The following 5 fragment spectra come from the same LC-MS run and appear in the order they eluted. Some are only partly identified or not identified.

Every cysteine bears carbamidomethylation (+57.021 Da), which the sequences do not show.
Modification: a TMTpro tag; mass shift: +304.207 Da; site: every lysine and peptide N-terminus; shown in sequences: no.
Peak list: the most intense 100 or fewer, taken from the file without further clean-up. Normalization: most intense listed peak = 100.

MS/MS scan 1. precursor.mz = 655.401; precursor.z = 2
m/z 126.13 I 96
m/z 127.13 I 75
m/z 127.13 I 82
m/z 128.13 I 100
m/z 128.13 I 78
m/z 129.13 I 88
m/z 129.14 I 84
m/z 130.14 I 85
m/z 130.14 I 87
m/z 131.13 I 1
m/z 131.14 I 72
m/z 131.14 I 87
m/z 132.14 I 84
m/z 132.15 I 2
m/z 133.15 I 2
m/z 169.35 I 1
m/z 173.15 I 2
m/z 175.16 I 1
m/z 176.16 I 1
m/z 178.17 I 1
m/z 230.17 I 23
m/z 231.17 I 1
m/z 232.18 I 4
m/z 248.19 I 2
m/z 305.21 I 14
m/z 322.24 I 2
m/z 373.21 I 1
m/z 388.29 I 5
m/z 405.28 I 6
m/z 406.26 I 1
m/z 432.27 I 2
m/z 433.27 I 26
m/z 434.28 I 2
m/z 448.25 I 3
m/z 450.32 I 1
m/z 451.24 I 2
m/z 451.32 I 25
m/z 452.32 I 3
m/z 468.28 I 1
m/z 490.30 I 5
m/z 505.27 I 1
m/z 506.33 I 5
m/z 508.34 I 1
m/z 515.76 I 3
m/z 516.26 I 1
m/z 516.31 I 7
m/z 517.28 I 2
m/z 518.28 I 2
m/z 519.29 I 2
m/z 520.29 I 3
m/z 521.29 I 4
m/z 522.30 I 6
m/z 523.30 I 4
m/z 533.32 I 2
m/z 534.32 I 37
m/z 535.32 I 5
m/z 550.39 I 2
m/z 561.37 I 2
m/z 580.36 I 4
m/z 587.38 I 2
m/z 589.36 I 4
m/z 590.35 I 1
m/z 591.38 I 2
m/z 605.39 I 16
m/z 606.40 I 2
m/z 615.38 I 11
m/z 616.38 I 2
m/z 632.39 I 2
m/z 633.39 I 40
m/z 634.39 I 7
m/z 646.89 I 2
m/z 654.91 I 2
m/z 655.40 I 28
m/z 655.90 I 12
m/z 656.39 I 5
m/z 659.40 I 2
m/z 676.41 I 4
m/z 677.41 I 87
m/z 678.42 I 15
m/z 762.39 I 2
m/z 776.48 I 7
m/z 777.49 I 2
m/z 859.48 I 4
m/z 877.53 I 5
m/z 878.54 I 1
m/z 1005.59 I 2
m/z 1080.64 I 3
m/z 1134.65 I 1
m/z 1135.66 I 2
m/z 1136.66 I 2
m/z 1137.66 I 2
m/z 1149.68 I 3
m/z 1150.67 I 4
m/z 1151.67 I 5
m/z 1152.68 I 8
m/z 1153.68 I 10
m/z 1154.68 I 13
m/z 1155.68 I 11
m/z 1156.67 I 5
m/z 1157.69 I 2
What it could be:
  GASLPEK (0.80)
Precursor neutral mass: 1308.787 Da
Assignments:
126.13  tag reporter
127.13  tag reporter
127.13  tag reporter
128.13  tag reporter
128.13  tag reporter
129.13  tag reporter
129.14  tag reporter
130.14  tag reporter
130.14  tag reporter
131.13  tag reporter
131.14  tag reporter
131.14  tag reporter
132.14  tag reporter
132.15  tag reporter
133.15  tag reporter
305.21  cleaved tag
405.28  a2
433.27  b2
434.28  b2 M+1
451.32  y1
452.32  y1 M+1
580.36  y2
605.39  a4
606.40  a4 M+1
615.38  b4-H2O
616.38  b4-H2O M+1
633.39  b4
634.39  b4 M+1
646.89  precursor-NH3 2+
655.40  precursor 2+
655.90  precursor 2+ M+1
659.40  y3-H2O
677.41  y3
678.42  y3 M+1
859.48  b6
877.53  y5
878.54  y5 M+1

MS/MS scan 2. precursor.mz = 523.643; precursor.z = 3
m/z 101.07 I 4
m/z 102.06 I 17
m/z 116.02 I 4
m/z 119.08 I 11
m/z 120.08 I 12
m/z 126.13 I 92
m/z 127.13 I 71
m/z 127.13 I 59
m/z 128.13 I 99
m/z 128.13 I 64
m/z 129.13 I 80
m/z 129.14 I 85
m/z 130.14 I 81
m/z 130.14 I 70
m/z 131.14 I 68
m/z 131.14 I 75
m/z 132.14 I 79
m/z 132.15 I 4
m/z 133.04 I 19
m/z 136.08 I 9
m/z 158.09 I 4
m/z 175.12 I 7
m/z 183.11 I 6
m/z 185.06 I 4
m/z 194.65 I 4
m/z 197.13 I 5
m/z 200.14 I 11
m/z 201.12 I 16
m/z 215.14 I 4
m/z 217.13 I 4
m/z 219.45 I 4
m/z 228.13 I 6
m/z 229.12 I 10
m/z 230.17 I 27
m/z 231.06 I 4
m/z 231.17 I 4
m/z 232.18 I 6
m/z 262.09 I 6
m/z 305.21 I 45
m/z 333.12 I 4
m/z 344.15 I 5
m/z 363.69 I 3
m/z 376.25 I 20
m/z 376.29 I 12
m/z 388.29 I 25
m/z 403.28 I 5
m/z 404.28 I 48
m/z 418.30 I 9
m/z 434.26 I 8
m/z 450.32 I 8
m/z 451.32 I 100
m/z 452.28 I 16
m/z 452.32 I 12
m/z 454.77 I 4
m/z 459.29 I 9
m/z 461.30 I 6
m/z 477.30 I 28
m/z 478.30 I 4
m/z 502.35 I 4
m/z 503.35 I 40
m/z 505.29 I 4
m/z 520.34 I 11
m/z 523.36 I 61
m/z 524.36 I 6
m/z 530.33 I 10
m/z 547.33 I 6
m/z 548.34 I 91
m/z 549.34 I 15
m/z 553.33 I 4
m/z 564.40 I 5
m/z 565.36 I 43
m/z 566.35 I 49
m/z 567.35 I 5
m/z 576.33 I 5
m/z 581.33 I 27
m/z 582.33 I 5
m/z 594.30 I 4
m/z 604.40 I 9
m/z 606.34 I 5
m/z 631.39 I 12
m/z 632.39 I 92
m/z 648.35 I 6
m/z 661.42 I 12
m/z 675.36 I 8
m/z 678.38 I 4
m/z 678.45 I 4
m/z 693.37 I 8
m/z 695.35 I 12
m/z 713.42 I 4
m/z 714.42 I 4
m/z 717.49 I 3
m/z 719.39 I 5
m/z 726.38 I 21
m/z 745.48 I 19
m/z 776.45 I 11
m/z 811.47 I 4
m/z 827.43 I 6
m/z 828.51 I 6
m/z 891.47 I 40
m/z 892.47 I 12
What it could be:
  ATALDDLNK (0.99)
Modified residues: only the fixed ones | Bonds covered: 8 of 8 | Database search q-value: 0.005 | Precursor neutral mass: 1567.907 Da
Assignments:
126.13  tag reporter
127.13  tag reporter
127.13  tag reporter
128.13  tag reporter
128.13  tag reporter
129.13  tag reporter
129.14  tag reporter
130.14  tag reporter
130.14  tag reporter
131.14  tag reporter
131.14  tag reporter
132.14  tag reporter
132.15  tag reporter
305.21  cleaved tag
344.15  internal-LDD
376.25  b1
451.32  y1
452.32  y1 M+1
459.29  b2-H2O
477.30  b2
478.30  b2 M+1
520.34  a3
530.33  b3-H2O
548.34  b3
549.34  b3 M+1
565.36  y2
661.42  b4
678.45  y3
776.45  b5
891.47  b6
892.47  b6 M+1

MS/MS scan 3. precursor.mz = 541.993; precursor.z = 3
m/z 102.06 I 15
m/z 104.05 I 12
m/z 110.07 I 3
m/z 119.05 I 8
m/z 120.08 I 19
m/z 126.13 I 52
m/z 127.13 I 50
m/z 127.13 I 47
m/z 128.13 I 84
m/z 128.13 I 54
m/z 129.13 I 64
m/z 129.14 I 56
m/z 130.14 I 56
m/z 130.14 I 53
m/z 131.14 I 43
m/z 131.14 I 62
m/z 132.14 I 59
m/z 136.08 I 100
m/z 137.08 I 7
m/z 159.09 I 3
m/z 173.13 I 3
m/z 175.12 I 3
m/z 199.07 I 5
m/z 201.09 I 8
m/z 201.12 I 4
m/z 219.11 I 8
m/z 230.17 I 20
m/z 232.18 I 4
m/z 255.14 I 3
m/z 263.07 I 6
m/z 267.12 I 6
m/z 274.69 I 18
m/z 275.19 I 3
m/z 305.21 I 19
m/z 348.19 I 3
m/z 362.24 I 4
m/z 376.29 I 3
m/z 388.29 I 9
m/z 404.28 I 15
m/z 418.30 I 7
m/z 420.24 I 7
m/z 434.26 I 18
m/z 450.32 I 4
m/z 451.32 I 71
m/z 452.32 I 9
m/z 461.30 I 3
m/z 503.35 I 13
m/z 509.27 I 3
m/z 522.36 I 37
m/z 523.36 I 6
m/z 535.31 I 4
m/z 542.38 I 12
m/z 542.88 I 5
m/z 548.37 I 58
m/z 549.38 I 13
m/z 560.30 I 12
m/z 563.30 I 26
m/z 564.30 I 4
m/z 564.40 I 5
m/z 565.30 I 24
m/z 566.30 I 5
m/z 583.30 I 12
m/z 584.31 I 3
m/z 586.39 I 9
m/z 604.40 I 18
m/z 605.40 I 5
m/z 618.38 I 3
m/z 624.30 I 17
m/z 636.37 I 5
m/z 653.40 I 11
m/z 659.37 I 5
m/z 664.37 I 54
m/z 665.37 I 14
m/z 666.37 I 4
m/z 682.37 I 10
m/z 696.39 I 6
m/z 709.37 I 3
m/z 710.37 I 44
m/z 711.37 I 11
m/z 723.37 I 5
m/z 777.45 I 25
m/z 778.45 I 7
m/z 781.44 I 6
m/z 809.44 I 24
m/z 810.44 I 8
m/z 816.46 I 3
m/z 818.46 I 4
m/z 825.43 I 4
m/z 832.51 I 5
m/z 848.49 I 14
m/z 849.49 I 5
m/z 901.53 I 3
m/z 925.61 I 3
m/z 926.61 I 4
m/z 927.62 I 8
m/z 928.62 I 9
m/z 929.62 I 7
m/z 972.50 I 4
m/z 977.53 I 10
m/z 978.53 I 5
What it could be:
  EMVLAEVPK (0.99)
Modified residues: only the fixed ones | Bonds covered: 8 of 8 | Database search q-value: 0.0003 | Precursor neutral mass: 1622.957 Da
Assignments:
102.06  immonium E
104.05  immonium M
126.13  tag reporter
127.13  tag reporter
127.13  tag reporter
128.13  tag reporter
128.13  tag reporter
129.13  tag reporter
129.14  tag reporter
130.14  tag reporter
130.14  tag reporter
131.14  tag reporter
131.14  tag reporter
132.14  tag reporter
274.69  y2 2+
275.19  y2 2+ M+1
305.21  cleaved tag
434.26  b1
451.32  y1
452.32  y1 M+1
548.37  y2
549.38  y2 M+1
565.30  b2
566.30  b2 M+1
636.37  a3
664.37  b3
665.37  b3 M+1
666.37  b3 M+2
777.45  b4
778.45  b4 M+1
848.49  b5
849.49  b5 M+1
977.53  b6
978.53  b6 M+1

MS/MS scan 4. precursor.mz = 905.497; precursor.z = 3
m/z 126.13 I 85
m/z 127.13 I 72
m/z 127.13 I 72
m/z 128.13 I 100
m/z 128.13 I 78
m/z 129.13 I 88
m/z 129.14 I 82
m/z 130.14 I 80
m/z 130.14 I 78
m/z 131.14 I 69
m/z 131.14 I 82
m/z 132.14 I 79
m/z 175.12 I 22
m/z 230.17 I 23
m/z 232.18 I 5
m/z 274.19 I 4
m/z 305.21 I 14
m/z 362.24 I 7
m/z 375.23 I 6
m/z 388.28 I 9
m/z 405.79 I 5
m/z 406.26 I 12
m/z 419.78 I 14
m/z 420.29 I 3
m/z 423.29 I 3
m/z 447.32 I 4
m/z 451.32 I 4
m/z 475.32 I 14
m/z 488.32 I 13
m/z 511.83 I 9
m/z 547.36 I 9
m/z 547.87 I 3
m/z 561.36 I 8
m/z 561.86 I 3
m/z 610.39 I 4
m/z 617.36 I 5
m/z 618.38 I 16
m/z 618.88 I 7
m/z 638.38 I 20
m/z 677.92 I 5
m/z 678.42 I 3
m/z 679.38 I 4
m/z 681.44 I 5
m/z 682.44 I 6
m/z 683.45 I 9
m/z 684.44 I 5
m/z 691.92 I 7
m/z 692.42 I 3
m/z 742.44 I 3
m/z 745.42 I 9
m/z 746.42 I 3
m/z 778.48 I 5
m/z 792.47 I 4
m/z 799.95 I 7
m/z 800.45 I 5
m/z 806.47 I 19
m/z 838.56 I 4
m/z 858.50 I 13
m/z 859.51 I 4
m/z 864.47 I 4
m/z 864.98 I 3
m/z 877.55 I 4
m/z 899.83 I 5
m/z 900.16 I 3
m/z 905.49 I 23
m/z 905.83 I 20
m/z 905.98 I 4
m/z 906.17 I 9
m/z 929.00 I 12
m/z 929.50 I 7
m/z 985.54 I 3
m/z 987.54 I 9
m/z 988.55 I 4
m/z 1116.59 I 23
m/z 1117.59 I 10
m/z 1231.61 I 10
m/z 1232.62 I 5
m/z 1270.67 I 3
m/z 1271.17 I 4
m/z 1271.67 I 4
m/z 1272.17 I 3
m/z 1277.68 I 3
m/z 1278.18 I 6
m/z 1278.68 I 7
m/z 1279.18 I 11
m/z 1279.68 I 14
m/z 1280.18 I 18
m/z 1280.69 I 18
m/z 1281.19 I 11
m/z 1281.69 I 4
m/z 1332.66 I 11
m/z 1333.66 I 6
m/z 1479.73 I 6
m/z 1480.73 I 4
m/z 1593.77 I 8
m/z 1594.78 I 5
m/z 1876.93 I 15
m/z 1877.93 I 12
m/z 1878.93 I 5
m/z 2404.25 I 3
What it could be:
  TKPSVNFTDEEIQELTVR (0.99)
Modified residues: only the fixed ones | Bonds covered: 16 of 17 | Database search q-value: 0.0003 | Precursor neutral mass: 2713.469 Da
Assignments:
126.13  tag reporter
127.13  tag reporter
127.13  tag reporter
128.13  tag reporter
128.13  tag reporter
129.13  tag reporter
129.14  tag reporter
130.14  tag reporter
130.14  tag reporter
131.14  tag reporter
131.14  tag reporter
132.14  tag reporter
175.12  y1
274.19  y2
305.21  cleaved tag
375.23  y3
406.26  b1
419.78  b2 2+
420.29  b2 2+ M+1
488.32  y4
511.83  b4 2+
561.36  b5 2+
561.86  b5 2+ M+1
617.36  y5
618.38  b6 2+
618.88  b6 2+ M+1
691.92  b7 2+
692.42  b7 2+ M+1
742.44  b8 2+
745.42  y6
746.42  y6 M+1
799.95  b9 2+
800.45  b9 2+ M+1
838.56  b2
858.50  y7
859.51  y7 M+1
864.47  b10 2+
864.98  b10 2+ M+1
905.49  precursor 3+
905.83  precursor 3+ M+1
906.17  precursor 3+ M+2
929.00  b11 2+
929.50  b11 2+ M+1
985.54  b12 2+
987.54  y8
988.55  y8 M+1
1116.59  y9
1117.59  y9 M+1
1231.61  y10
1232.62  y10 M+1
1332.66  y11
1333.66  y11 M+1
1479.73  y12
1480.73  y12 M+1
1593.77  y13
1594.78  y13 M+1
1876.93  y16
1877.93  y16 M+1
1878.93  y16 M+2

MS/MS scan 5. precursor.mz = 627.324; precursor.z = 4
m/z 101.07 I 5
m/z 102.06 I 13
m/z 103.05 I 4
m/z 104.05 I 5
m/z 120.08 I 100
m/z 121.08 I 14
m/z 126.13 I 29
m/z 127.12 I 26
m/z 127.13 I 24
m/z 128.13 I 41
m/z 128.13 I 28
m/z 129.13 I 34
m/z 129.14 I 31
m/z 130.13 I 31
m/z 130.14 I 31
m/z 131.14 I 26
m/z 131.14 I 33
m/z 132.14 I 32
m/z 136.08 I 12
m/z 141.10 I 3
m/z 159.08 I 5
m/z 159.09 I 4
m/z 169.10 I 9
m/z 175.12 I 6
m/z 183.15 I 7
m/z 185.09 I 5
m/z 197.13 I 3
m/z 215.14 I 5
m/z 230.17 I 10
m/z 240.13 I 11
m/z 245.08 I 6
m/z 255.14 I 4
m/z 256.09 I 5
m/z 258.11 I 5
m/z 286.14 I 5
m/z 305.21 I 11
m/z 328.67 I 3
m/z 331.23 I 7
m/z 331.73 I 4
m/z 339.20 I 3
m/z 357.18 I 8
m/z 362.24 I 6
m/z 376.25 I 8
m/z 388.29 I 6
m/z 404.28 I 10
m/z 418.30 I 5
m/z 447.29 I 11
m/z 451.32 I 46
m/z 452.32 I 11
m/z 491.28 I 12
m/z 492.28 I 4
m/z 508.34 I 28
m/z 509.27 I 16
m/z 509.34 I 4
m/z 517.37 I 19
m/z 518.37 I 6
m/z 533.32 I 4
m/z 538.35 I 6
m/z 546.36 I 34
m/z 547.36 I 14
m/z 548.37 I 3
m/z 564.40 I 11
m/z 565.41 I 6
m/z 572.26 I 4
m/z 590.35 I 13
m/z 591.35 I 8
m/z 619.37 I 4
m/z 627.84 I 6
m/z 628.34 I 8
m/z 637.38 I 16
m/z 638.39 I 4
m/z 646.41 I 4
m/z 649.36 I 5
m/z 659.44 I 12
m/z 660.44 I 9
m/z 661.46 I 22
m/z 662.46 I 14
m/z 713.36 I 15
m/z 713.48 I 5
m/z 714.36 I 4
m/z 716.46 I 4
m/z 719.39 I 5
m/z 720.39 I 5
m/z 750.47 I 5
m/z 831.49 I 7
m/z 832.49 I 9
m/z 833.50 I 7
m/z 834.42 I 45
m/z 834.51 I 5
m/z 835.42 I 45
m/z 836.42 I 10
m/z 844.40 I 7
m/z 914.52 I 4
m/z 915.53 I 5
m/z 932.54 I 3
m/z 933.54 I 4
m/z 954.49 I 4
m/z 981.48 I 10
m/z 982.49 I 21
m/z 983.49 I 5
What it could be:
  GM[Oxidation]FGMTTDPAAVQELEGK (0.99)
Modified residues: oxidation on M2 | Bonds covered: 8 of 17 | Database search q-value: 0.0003 | Precursor neutral mass: 2505.267 Da
Assignments:
101.07  immonium Q
102.06  immonium E
104.05  immonium M
120.08  immonium F
121.08  immonium F M+1
126.13  tag reporter
127.12  tag reporter
127.13  tag reporter
128.13  tag reporter
128.13  tag reporter
129.13  tag reporter
129.14  tag reporter
130.13  tag reporter
130.14  tag reporter
131.14  tag reporter
131.14  tag reporter
132.14  tag reporter
240.13  internal-PAA
305.21  cleaved tag
339.20  internal-PAAV
362.24  b1
451.32  y1
452.32  y1 M+1
508.34  y2
509.27  b2
509.34  y2 M+1
619.37  y3-H2O
637.38  y3
638.39  y3 M+1
649.36  b4-CH4SO
713.36  b4
714.36  b4 M+1
750.47  y4
844.40  b5
Further peaks fit a co-eluting peptide: AAVIGDTIGDPLK [z=3] - b2 447.29, b3 546.36, y2 564.40, b4 659.44, y3 661.46, b5 716.46, b6 831.49, y5 833.50, b7 932.54

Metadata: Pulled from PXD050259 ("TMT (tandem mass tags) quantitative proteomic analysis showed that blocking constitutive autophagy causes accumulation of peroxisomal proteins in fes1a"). Source organism: Arabidopsis thaliana. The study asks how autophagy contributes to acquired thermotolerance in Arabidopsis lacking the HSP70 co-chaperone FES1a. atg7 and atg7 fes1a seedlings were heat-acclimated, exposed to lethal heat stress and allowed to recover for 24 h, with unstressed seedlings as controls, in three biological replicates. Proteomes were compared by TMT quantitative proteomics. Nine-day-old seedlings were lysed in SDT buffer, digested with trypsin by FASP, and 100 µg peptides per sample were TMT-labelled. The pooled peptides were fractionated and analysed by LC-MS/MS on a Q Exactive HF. Sample conditions: material: seedlings; medium: MS solid medium. The digest was prepared with trypsin. Fragmentation: HCD; instrument: Q Exactive HF.